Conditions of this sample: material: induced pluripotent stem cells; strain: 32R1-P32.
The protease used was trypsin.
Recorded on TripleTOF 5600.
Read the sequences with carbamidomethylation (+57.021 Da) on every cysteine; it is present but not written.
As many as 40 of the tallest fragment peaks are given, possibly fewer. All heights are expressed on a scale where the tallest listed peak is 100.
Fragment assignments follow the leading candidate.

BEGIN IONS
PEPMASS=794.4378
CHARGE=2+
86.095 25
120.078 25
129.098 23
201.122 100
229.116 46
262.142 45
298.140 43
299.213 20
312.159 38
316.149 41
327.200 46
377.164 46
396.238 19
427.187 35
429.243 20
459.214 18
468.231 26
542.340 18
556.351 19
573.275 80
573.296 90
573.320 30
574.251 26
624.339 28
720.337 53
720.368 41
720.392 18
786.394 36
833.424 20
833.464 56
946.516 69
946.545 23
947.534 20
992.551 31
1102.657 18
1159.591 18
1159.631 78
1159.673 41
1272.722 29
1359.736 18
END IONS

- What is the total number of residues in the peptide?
  15 residues long.

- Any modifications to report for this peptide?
  No, nothing to report.

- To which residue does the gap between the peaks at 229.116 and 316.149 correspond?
  It works out to 87.033, which fits serine (S) (residue mass 87.032).

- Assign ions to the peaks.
  y2 +DK at 262.142, y3 +D at 377.164, y5 +PV at 573.296, y6 +F at 720.368, y7 +L at 833.424, y8 +L at 946.516, y11 +GGV at 1159.631, y12 +L at 1272.722, y13 +S at 1359.736, b2 +DL at 229.116, b3 +S at 316.149, y4-NH3 at 459.214, b3-H2O at 298.140, b7-H2O at 624.339, a2 at 201.122, int(LGGV) at 327.200, imm L/I at 86.095, imm F at 120.078

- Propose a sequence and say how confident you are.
  DLSLGGVLLFPVDDK
P(correct): 0.99
Could also be: none

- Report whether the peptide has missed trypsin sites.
  No site was missed.

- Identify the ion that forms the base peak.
  Peak at m/z 201.122, assigned a2: the first 2 residues (DL), charge 1+, minus CO.